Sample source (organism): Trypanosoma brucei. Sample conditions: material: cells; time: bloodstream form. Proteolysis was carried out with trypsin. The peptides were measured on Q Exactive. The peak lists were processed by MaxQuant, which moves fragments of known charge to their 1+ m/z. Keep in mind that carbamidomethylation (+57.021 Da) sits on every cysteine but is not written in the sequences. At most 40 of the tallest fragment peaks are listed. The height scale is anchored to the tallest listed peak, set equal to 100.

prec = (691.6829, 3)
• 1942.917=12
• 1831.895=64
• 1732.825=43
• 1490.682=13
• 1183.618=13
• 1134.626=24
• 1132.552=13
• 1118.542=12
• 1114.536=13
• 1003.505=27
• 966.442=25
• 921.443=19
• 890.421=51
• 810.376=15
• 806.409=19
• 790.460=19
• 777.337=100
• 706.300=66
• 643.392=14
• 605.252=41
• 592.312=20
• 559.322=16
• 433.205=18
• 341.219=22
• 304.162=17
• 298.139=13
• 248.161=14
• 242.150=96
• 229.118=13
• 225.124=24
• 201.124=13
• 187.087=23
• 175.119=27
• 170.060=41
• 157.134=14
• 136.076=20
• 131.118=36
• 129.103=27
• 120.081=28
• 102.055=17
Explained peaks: 777.337 [y7], 242.150 [b2], 706.300 [y6], 1831.895 [y16], 890.421 [y8], 1732.825 [y15], 605.252 [y5], 175.119 [y1], 1003.505 [y9], 225.124 [b2-NH3], 341.219 [b3], 592.312 [b10 2+], 433.205 [y3], 304.162 [y2], 102.055 [imm(E)], 810.376 [y14 2+], 1114.536 [y10-H2O], 1183.618 [b10], 1132.552 [y10], 1942.917 [y17-NH3]
First choice: LQVLEDDKELLATGDEER, probability 0.99
PTMs: none | Monoisotopic mass: 2072.0273 Da | Mass error: -0.2 ppm | Matched intensity: 64% | Cleavages seen: 12 of 17 | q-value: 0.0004 | Observed mass: 2072.027 Da